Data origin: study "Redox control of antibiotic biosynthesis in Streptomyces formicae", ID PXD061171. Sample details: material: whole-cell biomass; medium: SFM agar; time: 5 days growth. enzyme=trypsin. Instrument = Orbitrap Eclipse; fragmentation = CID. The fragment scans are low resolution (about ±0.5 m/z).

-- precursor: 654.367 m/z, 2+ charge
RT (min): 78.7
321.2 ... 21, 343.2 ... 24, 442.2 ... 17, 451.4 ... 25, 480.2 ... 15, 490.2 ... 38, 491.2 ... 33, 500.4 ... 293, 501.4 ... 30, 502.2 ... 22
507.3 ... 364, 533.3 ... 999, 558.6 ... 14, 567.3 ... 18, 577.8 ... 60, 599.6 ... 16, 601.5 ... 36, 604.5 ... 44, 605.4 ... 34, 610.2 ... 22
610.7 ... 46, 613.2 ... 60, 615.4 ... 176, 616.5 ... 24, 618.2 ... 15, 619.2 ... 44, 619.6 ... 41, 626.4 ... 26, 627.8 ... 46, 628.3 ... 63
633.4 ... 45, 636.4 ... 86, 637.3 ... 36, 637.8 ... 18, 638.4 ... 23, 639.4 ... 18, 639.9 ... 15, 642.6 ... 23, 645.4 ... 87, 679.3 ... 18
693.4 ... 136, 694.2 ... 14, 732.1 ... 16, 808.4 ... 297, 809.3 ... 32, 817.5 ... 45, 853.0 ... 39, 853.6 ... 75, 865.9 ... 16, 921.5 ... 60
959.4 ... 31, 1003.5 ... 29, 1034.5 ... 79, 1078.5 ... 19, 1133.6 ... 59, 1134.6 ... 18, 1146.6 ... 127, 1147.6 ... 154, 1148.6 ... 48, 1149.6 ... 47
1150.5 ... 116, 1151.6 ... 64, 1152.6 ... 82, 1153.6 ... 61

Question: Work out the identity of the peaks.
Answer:
500.4  y4
615.4  y5
817.5  y7
491.2  b1
693.4  b3
808.4  b4
921.5  b5
1034.5  b6
1133.6  b7
645.4  precursor-H2O 2+
501.4  y4 13C
616.5  y5 13C
694.2  b3 13C
809.3  b4 13C
1134.6  b7 13C

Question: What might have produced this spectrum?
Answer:
1) (tmtpro)-WSDDLLVR (confidence 99%)

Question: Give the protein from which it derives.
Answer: Uncharacterized protein (KY5_0086, A0A291Q0T6), residues 476 to 483.

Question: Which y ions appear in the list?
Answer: y4, y5 and y7.

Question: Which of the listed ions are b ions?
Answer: b1, b3, b4, b5, b6 and b7.